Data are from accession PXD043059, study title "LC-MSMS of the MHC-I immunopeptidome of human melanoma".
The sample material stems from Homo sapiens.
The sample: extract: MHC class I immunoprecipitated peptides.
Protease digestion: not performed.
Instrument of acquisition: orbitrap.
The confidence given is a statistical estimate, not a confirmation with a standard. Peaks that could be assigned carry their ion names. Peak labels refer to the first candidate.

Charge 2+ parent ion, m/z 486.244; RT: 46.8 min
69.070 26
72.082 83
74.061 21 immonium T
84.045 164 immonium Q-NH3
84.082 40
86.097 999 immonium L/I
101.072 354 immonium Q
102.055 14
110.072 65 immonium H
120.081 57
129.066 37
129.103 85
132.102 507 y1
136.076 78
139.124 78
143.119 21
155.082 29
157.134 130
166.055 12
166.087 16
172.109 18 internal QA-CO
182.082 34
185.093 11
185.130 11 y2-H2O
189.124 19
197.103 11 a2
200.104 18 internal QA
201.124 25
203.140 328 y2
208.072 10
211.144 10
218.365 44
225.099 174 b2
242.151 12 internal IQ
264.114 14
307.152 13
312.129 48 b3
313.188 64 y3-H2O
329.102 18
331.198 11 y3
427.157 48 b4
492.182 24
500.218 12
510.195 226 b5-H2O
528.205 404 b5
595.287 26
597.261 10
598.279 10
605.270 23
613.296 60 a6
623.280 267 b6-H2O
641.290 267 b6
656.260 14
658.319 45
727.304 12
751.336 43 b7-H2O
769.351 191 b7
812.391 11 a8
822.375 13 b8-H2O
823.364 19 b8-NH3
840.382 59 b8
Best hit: SHSDTIQAI (confidence 99%)
Modifications: none | Molecular formula: C40H66N12O16 | Theoretical neutral mass: 970.4720 Da | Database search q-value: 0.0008 | From protein: Nuclear pore complex protein Nup205 (NUP205, Q92621) | Neutral mass: 970.473 Da | Residues whose order the peaks leave open: S1-H2